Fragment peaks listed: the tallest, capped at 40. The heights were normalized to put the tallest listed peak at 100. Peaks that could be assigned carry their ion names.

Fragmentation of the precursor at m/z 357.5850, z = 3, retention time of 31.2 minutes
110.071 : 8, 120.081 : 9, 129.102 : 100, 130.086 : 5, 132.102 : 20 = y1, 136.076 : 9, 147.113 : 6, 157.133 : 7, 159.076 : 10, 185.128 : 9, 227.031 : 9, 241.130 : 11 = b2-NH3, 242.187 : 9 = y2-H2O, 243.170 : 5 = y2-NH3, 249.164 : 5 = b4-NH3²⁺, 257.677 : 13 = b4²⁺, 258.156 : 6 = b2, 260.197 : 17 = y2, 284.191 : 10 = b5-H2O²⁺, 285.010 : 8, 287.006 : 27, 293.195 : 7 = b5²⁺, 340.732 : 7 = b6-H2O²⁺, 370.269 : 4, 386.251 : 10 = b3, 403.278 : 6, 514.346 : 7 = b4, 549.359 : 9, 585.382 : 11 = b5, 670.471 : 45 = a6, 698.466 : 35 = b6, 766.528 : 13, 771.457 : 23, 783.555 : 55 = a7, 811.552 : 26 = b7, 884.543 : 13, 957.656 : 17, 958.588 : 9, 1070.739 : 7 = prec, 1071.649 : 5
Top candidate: TRKKALLKL (0.99)
Modified residues: none
Chemical formula: C49H95N15O11
Precursor mass error: -0.4 ppm
Explained intensity: 50%
Order not fixed by the main ion series: T1-R2

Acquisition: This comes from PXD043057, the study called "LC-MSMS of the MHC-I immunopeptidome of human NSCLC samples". The sample was prepared from Homo sapiens. The sample: material: lung tumor tissue; clinical group: non-small cell lung carcinoma; extract: MHC class I immunoprecipitation (W6/32), eluted peptides. The peptides were measured without protease digestion. Spectra from orbitrap.